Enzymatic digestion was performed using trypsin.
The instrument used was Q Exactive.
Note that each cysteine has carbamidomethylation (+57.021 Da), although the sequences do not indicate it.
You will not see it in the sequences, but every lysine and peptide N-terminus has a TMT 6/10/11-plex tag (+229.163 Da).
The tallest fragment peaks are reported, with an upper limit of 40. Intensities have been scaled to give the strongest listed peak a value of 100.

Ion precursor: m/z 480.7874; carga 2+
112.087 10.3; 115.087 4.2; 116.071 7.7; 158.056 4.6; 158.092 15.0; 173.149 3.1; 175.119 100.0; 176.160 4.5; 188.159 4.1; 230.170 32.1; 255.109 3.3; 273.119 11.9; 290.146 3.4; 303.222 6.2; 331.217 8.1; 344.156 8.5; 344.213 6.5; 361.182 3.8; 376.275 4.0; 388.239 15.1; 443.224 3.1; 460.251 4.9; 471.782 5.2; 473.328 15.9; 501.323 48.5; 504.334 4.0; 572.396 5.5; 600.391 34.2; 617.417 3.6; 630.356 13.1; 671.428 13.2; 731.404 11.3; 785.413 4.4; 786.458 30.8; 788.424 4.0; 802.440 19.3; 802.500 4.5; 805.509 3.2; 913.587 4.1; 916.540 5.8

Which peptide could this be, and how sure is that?
1) TGIVADR, near certain, 99%

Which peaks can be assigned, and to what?
* 112.087 = imm(R-NH3)
* 158.092 = y1-NH3
* 175.119 = y1
* 230.170 = whole tag
* 273.119 = y2-NH3
* 290.146 = y2
* 303.222 = a1
* 331.217 = b1
* 344.156 = y3-NH3
* 361.182 = y3
* 388.239 = b2
* 443.224 = y4-NH3
* 460.251 = y4
* 471.782 = prec-H2O 2+
* 473.328 = a3
* 501.323 = b3
* 572.396 = a4
* 600.391 = b4
* 630.356 = y6
* 671.428 = b5
* 786.458 = b6

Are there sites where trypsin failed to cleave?
None.

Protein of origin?
Alkyl hydroperoxide reductase subunit F (ahpF, P66012), residues 231 to 237.

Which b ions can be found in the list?
b1, b2, b3, b4, b5 and b6.

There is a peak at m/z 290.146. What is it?
Assignment for m/z 290.146: y2, i.e. the last 2 residues (DR), charge 1+.